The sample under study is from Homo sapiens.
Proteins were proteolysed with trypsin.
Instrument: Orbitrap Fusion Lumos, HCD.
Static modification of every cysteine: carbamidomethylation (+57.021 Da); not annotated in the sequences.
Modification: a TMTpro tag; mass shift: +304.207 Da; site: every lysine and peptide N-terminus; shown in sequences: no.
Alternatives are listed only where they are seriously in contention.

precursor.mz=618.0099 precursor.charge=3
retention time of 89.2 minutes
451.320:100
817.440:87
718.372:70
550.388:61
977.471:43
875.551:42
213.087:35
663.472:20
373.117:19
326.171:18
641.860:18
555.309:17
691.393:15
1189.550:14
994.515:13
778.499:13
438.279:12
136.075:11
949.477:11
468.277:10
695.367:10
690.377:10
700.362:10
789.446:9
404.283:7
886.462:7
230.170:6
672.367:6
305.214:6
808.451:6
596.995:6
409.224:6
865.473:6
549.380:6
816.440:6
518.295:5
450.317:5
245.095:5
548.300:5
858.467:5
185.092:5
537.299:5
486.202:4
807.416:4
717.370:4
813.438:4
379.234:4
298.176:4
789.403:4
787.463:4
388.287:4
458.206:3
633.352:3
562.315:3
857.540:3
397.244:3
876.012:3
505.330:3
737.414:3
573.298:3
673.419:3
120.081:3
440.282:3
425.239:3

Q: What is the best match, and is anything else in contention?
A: YSYVCPDLVK (99%)

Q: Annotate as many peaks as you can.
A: 136.075 -> immonium Y, 185.092 -> internal-PD-CO, 213.087 -> internal-PD, 305.214 -> intact tag, 326.171 -> internal-PDL, 373.117 -> internal-CPD, 425.239 -> internal-PDLV, 438.279 -> y5²⁺, 440.282 -> a1, 451.320 -> y1, 468.277 -> b1, 486.202 -> internal-CPDL, 518.295 -> y6²⁺, 537.299 -> b2-H2O, 550.388 -> y2, 555.309 -> b2, 663.472 -> y3, 690.377 -> a3, 700.362 -> b3-H2O, 718.372 -> b3, 778.499 -> y4, 789.446 -> a4, 817.440 -> b4, 857.540 -> y5-H2O, 875.551 -> y5, 949.477 -> a5, 977.471 -> b5, 1189.550 -> b7

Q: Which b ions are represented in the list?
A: b1, b2, b3, b4, b5 and b7.

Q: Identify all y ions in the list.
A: y1, y2, y3, y4, y5 and y6.

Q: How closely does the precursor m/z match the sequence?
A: The expected m/z is 618.0105, making the error -1.0 ppm.

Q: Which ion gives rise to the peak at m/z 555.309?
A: m/z 555.309 = b2; the first 2 residues (YS), charge 1+.